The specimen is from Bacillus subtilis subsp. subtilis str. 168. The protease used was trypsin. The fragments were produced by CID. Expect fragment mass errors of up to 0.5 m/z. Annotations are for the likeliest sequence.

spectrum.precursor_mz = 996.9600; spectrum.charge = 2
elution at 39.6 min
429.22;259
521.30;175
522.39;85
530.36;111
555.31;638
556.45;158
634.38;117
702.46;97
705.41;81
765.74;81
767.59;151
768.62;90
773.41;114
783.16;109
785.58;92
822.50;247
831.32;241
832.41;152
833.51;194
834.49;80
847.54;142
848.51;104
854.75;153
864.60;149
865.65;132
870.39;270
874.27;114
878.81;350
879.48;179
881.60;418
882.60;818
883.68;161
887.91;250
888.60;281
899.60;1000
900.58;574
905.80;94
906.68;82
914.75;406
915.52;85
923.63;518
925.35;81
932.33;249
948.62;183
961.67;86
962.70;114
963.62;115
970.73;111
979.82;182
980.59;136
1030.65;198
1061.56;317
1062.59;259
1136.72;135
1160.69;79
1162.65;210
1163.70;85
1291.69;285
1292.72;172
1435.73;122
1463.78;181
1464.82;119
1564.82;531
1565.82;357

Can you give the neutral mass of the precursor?
Computed: 1991.905 Da. Method: (m/z − 1.00728) × 2.

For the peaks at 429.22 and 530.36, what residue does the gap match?
With a residue mass of 101.05, threonine (T) matches the gap of 101.14.

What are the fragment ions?
429.22 -> y4, 530.36 -> y5 +T, 702.46 -> y7 +GD, 1160.69 -> y11, 833.51 -> b7, 948.62 -> b8 +D, 1061.56 -> b9 +L, 1162.65 -> b10 +T, 1291.69 -> b11 +E, 1463.78 -> b13 +GD, 1564.82 -> b14 +T, 923.63 -> b17²⁺ +PIA, 1435.73 -> a13, 834.49 -> b7 13C, 1062.59 -> b9 13C, 1163.70 -> b10 13C, 1292.72 -> b11 13C, 1464.82 -> b13 13C, 1565.82 -> b14 13C

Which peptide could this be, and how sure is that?
NTENRAFDLTEGDTPIAE (99%)